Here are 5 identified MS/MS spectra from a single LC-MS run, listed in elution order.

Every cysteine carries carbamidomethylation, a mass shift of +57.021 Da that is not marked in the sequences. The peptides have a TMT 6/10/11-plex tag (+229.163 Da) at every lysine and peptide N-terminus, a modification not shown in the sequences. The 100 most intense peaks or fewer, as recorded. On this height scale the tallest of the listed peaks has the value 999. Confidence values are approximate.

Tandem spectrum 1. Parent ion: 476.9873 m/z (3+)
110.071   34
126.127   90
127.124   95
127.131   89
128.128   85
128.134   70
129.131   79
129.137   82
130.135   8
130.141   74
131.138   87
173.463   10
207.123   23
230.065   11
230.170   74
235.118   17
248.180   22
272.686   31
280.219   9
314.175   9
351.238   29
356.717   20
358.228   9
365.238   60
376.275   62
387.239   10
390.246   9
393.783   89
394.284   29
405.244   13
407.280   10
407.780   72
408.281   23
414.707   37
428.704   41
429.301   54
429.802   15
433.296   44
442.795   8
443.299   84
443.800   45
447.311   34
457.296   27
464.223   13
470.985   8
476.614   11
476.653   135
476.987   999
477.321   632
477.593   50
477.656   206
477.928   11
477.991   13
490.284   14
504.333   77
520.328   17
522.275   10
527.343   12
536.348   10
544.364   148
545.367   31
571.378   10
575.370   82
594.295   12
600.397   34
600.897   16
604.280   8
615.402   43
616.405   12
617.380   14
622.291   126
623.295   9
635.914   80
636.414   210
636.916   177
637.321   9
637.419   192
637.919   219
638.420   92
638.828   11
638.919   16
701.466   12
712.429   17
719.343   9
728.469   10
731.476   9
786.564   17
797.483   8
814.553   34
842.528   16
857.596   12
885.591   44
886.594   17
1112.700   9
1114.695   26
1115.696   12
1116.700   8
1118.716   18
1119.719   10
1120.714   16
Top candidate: KGGLAPAK (high, 99%)
Elemental formula: C57[13C]12H120N13[15N]3O15
Explained intensity: 59%
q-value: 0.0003
Protein's organism: Chaetomium thermophilum
Assigned peaks: 476.99 parent(3+), 477.32 parent(3+) isotope, 477.66 parent(3+) 2nd isotope, 544.36 y3, 127.12 reporter ion, 126.13 reporter ion, 127.13 reporter ion, 131.14 reporter ion, 128.13 reporter ion, 443.30 b5(2+), 129.14 reporter ion, 129.13 reporter ion, 230.17 tag ion, 130.14 reporter ion, 407.78 b4(2+), 128.13 reporter ion, 376.28 y1, 429.30 y2-H2O, 443.80 b5(2+) isotope, 885.59 b5, 615.40 y4, 814.55 b4, 447.31 y2, 545.37 y3 isotope, 272.69 y3(2+), 351.24 b3(2+), 408.28 b4(2+) isotope, 886.59 b5 isotope, 842.53 y7, 477.99 parent(3+) 3rd isotope, 857.60 a5, 701.47 b3, 527.34 b7(2+), 616.41 y4 isotope, 130.14 reporter ion, 470.99 parent-H2O(3+)

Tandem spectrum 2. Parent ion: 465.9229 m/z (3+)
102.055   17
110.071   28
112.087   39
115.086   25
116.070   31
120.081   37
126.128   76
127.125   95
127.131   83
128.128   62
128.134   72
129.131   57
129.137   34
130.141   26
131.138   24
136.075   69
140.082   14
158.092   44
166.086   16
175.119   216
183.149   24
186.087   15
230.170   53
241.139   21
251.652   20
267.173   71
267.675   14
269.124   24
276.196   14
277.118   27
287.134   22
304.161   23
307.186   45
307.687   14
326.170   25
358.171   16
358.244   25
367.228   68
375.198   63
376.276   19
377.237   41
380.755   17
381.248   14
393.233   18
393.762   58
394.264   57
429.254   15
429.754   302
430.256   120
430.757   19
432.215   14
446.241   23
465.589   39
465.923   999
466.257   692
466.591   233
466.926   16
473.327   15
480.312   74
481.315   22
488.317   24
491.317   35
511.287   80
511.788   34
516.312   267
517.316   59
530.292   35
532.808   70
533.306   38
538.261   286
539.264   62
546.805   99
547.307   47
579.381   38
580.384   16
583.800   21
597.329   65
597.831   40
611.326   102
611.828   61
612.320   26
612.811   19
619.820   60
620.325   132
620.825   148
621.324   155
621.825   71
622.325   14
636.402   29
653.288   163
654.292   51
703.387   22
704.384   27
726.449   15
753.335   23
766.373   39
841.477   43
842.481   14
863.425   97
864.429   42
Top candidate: FRPLDYAER (high, 99%)
Elemental formula: C61[13C]4H99N16[15N]O17
Explained intensity: 74%
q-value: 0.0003
Protein's organism: Chaetomium thermophilum
Assigned peaks: 465.92 parent(3+), 466.26 parent(3+) isotope, 429.75 b5(2+), 538.26 y4, 516.31 b2-NH3, 466.59 parent(3+) 2nd isotope, 175.12 y1, 653.29 y5, 430.26 b5(2+) isotope, 611.33 b8(2+), 546.81 b7(2+), 863.43 y7, 127.13 reporter ion, 127.13 reporter ion, 511.29 b6(2+), 126.13 reporter ion, 128.13 reporter ion, 267.17 b2(2+), 136.08 imm Y, 375.20 y3, 539.26 y4 isotope, 128.13 reporter ion, 611.83 b8(2+) isotope, 517.32 b2-NH3 isotope, 129.13 reporter ion, 230.17 tag ion, 654.29 y5 isotope, 547.31 b7(2+) isotope, 307.19 b3-NH3(2+), 158.09 y1-NH3, 841.48 b5-NH3, 864.43 y7 isotope, 377.24 b1, 766.37 y6, 112.09 imm R-NH3, 120.08 imm F, 129.14 reporter ion, 511.79 b6(2+) isotope, 130.14 reporter ion, 326.17 int(PLD), 131.14 reporter ion, 304.16 y2, 287.13 y2-NH3, 430.76 b5(2+) 2nd isotope, 102.06 imm E, 358.17 y3-NH3, 466.93 parent(3+) 3rd isotope, 726.45 b4-NH3, 267.68 b2(2+) isotope, 842.48 b5-NH3 isotope, 307.69 b3-NH3(2+) isotope, 432.22 y7(2+)

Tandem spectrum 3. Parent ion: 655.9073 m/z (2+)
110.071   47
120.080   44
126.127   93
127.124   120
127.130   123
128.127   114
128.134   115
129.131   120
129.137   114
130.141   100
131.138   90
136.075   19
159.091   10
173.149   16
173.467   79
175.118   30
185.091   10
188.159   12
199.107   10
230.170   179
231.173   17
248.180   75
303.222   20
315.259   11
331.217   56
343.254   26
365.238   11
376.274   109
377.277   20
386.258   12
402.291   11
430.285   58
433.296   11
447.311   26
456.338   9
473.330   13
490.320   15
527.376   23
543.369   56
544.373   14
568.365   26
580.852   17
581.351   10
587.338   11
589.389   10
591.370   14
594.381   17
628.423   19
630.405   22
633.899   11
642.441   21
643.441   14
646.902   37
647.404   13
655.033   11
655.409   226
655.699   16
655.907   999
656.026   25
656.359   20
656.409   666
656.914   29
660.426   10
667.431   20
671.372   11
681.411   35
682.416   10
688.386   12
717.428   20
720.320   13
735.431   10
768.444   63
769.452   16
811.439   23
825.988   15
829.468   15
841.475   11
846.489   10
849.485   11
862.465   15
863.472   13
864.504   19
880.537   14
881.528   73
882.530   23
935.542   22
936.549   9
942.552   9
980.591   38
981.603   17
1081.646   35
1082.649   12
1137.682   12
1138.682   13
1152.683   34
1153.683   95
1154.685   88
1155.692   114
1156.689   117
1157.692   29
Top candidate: TVLSSFAK (high, 99%)
Elemental formula: C55[13C]8H105N11[15N]2O16
Explained intensity: 69%
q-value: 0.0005
Protein's organism: Chaetomium thermophilum
Assigned peaks: 655.91 parent(2+), 656.41 parent(2+) isotope, 230.17 tag ion, 127.13 reporter ion, 129.13 reporter ion, 127.12 reporter ion, 128.13 reporter ion, 128.13 reporter ion, 129.14 reporter ion, 376.27 y1, 130.14 reporter ion, 126.13 reporter ion, 131.14 reporter ion, 881.53 y6, 768.44 y5, 430.29 b2, 543.37 b3, 331.22 b1, 120.08 imm F, 980.59 y7, 646.90 parent-H2O(2+), 681.41 y4, 656.91 parent(2+) 2nd isotope, 447.31 y2, 882.53 y6 isotope, 630.41 b4, 935.54 b7, 377.28 y1 isotope, 303.22 a1, 717.43 b5, 864.50 b6, 231.17 tag ion isotope, 981.60 y7 isotope, 594.38 y3, 769.45 y5 isotope, 544.37 b3 isotope, 647.40 parent-H2O(2+) isotope, 402.29 a2, 682.42 y4 isotope, 846.49 b6-H2O, 936.55 b7 isotope

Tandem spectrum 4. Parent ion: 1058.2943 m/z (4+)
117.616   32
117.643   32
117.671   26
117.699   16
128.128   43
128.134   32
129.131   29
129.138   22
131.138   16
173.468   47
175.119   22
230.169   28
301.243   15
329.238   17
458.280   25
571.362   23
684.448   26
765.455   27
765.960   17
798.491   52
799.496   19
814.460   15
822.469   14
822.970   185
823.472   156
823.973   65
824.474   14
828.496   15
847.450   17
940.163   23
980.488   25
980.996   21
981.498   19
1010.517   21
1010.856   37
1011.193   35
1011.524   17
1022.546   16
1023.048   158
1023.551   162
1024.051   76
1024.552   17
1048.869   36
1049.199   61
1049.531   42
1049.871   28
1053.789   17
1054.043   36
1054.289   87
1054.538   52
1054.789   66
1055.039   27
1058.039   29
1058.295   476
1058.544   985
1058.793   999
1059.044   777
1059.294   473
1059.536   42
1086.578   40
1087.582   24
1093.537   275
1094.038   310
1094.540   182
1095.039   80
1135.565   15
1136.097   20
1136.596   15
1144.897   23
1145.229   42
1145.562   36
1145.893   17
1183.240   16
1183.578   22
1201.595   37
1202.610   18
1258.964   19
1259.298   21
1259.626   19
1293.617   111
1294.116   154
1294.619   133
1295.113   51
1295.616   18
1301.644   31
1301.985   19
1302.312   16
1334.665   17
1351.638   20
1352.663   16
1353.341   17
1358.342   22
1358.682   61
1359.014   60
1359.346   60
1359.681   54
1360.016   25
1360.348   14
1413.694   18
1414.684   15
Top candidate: VELLNPNYKDPSTDPEYLNRPDDEEITASPLAR (high, 99%)
Elemental formula: C180[13C]8H295N45[15N]2O63
Explained intensity: 84%
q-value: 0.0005
Protein's organism: Chaetomium thermophilum
Assigned peaks: 1058.79 parent(4+) 2nd isotope, 1058.54 parent(4+) isotope, 1059.04 parent(4+) 3rd isotope, 1058.30 parent(4+), 1094.04 y19(2+) isotope, 1093.54 y19(2+), 822.97 b10(2+), 1094.54 y19(2+) 2nd isotope, 1023.55 b14(2+) isotope, 1023.05 b14(2+), 823.47 b10(2+) isotope, 1294.12 y23(2+) isotope, 1294.62 y23(2+) 2nd isotope, 1293.62 y23(2+), 1054.29 parent-NH3(4+) isotope, 1095.04 y19(2+) 3rd isotope, 1024.05 b14(2+) 2nd isotope, 1054.79 parent-NH3(4+) 3rd isotope, 823.97 b10(2+) 2nd isotope, 1049.20 b23(3+) isotope, 1054.54 parent-NH3(4+) 2nd isotope, 798.49 b5, 1295.11 y23(2+) 3rd isotope, 128.13 reporter ion, 1049.53 b23(3+) 2nd isotope, 1145.23 y28(3+) isotope, 1086.58 y10, 1010.86 b22(3+) isotope, 1201.60 y11, 1054.04 parent-NH3(4+), 1048.87 b23(3+), 1145.56 y28(3+) 2nd isotope, 1011.19 b22(3+) 2nd isotope, 128.13 reporter ion, 129.13 reporter ion, 1049.87 b23(3+) 3rd isotope, 230.17 tag ion, 765.46 b9(2+), 684.45 b4, 980.49 y17(2+), 458.28 b2, 1087.58 y10 isotope, 1144.90 y28(3+), 571.36 b3, 175.12 y1, 129.14 reporter ion, 1010.52 b22(3+), 1259.30 b29(3+) isotope, 981.00 y17(2+) isotope, 1136.10 b16(2+), 799.50 b5 isotope, 981.50 y17(2+) 2nd isotope, 1258.96 b29(3+), 1259.63 b29(3+) 2nd isotope, 1413.69 y13, 765.96 b9(2+) isotope, 1024.55 b14(2+) 3rd isotope, 1011.52 b22(3+) 3rd isotope, 1145.89 y28(3+) 3rd isotope, 329.24 b1, 847.45 int(PNYKD), 1053.79 parent-H2O(4+), 131.14 reporter ion, 828.50 y8, 301.24 a1, 814.46 b10-NH3(2+), 1136.60 b16(2+) isotope, 824.47 b10(2+) 3rd isotope

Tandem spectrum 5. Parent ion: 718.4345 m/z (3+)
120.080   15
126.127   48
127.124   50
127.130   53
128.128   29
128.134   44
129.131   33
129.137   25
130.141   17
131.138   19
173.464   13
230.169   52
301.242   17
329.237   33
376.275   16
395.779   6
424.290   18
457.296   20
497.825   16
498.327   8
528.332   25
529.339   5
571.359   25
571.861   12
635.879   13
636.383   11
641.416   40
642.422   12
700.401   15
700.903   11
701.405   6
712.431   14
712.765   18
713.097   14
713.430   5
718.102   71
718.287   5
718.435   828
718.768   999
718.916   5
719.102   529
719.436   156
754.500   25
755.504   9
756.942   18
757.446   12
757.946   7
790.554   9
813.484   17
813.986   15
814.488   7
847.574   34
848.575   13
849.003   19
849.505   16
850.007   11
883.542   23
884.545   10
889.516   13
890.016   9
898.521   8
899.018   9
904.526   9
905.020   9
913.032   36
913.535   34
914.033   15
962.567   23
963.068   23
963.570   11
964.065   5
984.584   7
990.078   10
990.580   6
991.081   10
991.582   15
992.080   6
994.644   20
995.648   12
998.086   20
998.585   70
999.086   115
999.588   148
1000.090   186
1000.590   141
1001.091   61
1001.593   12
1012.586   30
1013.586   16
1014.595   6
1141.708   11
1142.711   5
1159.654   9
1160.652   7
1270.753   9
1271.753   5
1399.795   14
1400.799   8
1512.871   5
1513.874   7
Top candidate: VQALIEEFFGGKK (high, 99%)
Elemental formula: C93[13C]12H168N19[15N]3O25
Explained intensity: 80%
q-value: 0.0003
Protein's organism: Chaetomium thermophilum
Assigned peaks: 718.77 parent(3+) isotope, 718.44 parent(3+), 719.10 parent(3+) 2nd isotope, 719.44 parent(3+) 3rd isotope, 127.13 reporter ion, 230.17 tag ion, 127.12 reporter ion, 126.13 reporter ion, 128.13 reporter ion, 641.42 b4, 913.03 y12(2+), 847.57 y4, 913.54 y12(2+) isotope, 329.24 b1, 129.13 reporter ion, 1012.59 b7, 128.13 reporter ion, 129.14 reporter ion, 571.36 y6(2+), 528.33 b3, 754.50 b5, 883.54 b6, 457.30 b2, 994.64 y5, 849.00 y11(2+), 131.14 reporter ion, 712.77 parent-H2O(3+) isotope, 756.94 y9(2+), 424.29 y4(2+), 813.48 y10(2+), 130.14 reporter ion, 301.24 a1, 849.51 y11(2+) isotope, 1013.59 b7 isotope, 376.28 y1, 497.83 y5(2+), 813.99 y10(2+) isotope, 700.40 y8(2+), 914.03 y12(2+) 2nd isotope, 120.08 imm F, 713.10 parent-H2O(3+) 2nd isotope, 712.43 parent-H2O(3+), 1399.80 y8, 889.52 b12(2+), 848.58 y4 isotope, 635.88 y7(2+), 757.45 y9(2+) isotope, 571.86 y6(2+) isotope, 995.65 y5 isotope, 642.42 b4 isotope, 1141.71 y6, 850.01 y11(2+) 2nd isotope, 636.38 y7(2+) isotope, 700.90 y8(2+) isotope, 884.55 b6 isotope, 755.50 b5 isotope, 1159.65 b8, 890.02 b12(2+) isotope, 905.02 y12-NH3(2+) isotope, 1270.75 y7, 790.55 y3, 904.53 y12-NH3(2+), 498.33 y5(2+) isotope, 1400.80 y8 isotope, 1160.65 b8 isotope, 814.49 y10(2+) 2nd isotope, 1513.87 y9 isotope, 984.58 a7, 757.95 y9(2+) 2nd isotope, 395.78 y3(2+), 1014.60 b7 2nd isotope, 701.41 y8(2+) 2nd isotope, 713.43 parent-H2O(3+) 3rd isotope, 1271.75 y7 isotope, 1142.71 y6 isotope, 529.34 b3 isotope, 1512.87 y9

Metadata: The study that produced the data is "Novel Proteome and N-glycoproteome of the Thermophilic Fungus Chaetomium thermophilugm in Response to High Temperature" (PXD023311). Origin (species): Thermochaetoides thermophila. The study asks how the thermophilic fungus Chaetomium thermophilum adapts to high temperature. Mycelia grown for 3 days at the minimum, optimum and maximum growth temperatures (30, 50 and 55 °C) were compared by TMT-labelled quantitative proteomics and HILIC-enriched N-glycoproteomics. Digestion of the proteins employed trypsin. Acquisition: HCD on Q Exactive Plus.